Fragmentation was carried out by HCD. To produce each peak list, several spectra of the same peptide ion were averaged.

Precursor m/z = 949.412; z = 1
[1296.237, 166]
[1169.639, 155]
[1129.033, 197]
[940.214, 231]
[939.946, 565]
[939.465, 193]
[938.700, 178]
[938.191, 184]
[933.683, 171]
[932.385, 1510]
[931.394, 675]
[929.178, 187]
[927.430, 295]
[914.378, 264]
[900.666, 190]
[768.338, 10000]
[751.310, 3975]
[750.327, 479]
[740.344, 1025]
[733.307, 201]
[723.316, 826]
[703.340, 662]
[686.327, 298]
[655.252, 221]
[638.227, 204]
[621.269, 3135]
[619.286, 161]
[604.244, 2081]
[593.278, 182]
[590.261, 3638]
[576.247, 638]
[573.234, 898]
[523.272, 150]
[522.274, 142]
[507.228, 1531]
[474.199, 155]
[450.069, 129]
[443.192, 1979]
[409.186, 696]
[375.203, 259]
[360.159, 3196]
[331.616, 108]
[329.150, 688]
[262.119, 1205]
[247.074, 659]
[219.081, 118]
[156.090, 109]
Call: DMIFNFY - 99%
Modified residues: none
Molecular formula: C46H60N8O12S
Intensity explained: 86%
Bond coverage: 5 of 6
Residues the ladder does not order: D1-M2
Fragment ions: a2+ (219.081), b2+ (247.074), internal-FN (262.119), y2+ (329.150), b3+ (360.159), internal-IFN (375.203), internal-FNF (409.186), y3+ (443.192), b4+ (507.228), internal-IFNF (522.274), y4-NH3+ (573.234), y4+ (590.261), a5+ (593.278), b5-NH3+ (604.244), b5+ (621.269), y5+ (703.340), a6+ (740.344), b6-H2O+ (750.327), b6-NH3+ (751.310), b6+ (768.338), precursor-H2O+ (931.394), precursor-NH3+ (932.385)